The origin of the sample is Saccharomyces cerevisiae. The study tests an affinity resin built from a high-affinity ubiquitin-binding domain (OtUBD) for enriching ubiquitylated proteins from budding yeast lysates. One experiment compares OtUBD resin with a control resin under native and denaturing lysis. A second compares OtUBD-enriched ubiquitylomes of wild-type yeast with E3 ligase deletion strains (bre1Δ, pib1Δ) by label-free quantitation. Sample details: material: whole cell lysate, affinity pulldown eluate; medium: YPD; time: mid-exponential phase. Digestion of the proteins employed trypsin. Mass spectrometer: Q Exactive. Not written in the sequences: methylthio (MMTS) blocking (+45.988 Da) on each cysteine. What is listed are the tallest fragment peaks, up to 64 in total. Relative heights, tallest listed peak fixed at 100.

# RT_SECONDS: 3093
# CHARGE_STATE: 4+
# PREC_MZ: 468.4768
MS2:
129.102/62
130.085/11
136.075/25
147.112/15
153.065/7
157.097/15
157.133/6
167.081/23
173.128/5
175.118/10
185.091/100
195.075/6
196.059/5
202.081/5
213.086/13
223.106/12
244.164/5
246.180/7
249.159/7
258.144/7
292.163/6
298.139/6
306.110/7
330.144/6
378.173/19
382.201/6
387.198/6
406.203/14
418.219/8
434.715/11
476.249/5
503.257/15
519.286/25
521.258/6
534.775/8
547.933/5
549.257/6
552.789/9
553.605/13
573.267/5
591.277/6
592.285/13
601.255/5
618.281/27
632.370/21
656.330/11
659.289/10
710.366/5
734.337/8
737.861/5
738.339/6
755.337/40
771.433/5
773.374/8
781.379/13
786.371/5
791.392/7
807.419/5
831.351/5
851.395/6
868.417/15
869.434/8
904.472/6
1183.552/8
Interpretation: DPPSYKDTVLHDNNQK (99%)
PTMs: none | Molecular formula: C80H123N23O29 | Theoretical neutral mass: 1869.8857 Da | Share of listed intensity explained: 61% | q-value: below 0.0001 | Source protein: Arrestin-related trafficking adapter 3 (ALY2, P47029) | Protein positions: 699-714 | Neutral mass: 1869.878 Da
Peak assignments:
- 147.112: y1 +K
- 503.257: y4 +NNQ
- 618.281: y5 +D
- 755.337: y6 +H
- 378.173: y6^2+
- 868.417: y7 +L
- 434.715: y7^2+
- 534.775: y9^2+ +TV
- 1183.552: y10 +D
- 592.285: y10^2+
- 656.330: y11^2+ +K
- 737.861: y12^2+ +Y
- 781.379: y13^2+ +S
- 521.258: y13^3+
- 553.605: y14^3+ +P
- 213.086: b2 +DP
- 129.102: y1-H2O
- 130.085: y1-NH3
- 258.144: y2-NH3
- 601.255: y5-NH3
- 851.395: y7-NH3
- 869.434: y15-H2O^2+
- 195.075: b2-H2O
- 185.091: a2
- 292.163: internal YK
- 476.249: internal PSYK
- 591.277: internal PSYKD
- 136.075: imm. Y